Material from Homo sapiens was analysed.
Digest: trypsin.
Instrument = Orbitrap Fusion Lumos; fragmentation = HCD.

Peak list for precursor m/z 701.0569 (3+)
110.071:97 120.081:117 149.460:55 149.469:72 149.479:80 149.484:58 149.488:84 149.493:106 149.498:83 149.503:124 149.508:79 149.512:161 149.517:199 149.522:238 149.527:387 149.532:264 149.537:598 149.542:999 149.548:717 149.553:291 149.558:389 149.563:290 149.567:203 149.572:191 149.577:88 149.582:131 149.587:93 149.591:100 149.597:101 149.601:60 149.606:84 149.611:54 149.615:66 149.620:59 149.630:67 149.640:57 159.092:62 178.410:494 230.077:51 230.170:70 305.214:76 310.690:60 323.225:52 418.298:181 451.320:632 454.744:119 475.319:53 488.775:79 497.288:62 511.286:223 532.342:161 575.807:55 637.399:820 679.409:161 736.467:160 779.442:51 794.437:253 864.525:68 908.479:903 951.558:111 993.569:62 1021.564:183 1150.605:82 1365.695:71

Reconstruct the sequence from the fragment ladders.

At charge 3+, a precursor m/z of 701.0569 gives a neutral mass of 2100.149 Da.

From a start of water plus a proton (19.018), the y ions read from the C-terminal end:
y1 451.320: +432.302 = K(+304.21)
y2 637.399: +186.079 = W
y3 736.467: +99.068 = V
y 864.525: +128.058 = a gap (could be Q, or A + G, in either order)
y 951.558: +87.033 = S
Taking the last y ion from MH+ leaves 1149.60 = a gap (residues unknown)

Reading from the N-terminal end, the b series starts at a proton (1.007):
b1 418.298: +417.291 = L/I with the terminal +304.21
b2 475.319: +57.021 = G
b3 532.342: +57.023 = G
b4 679.409: +147.067 = F
b5 794.437: +115.028 = D
b6 908.479: +114.042 = N
b7 1021.564: +113.085 = L/I
b8 1150.605: +129.041 = E
b 1365.695: +215.090 = a gap (could be N + T, or Q + S, in either order)
Step from the final b ion to the whole peptide (MH+ - H2O): 717.45 = a gap (residues unknown)

Combined: [+304.2071]-LGGFDNLES[gap 128.058]VWK[+304.2071]. These steps give only the mass of each gap. Leu and Ile weigh the same, so both are written L.

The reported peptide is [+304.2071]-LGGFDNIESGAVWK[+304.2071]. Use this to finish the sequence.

128.058: GA, 128.059 by calculation
Calculated mass 2100.150 Da; observed 2100.149 Da.

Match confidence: 0.99
Fragment matches:
908.479: b6
637.399: y2
451.320: y1
794.437: b5
1021.564: b7
418.298: b1
532.342: b3
679.409: b4
736.467: y3
120.081: immonium F
951.558: y6
1150.605: b8
305.214: whole tag
1365.695: b11
864.525: y5
159.092: immonium W
993.569: a7
310.690: y2-NH3^2
475.319: b2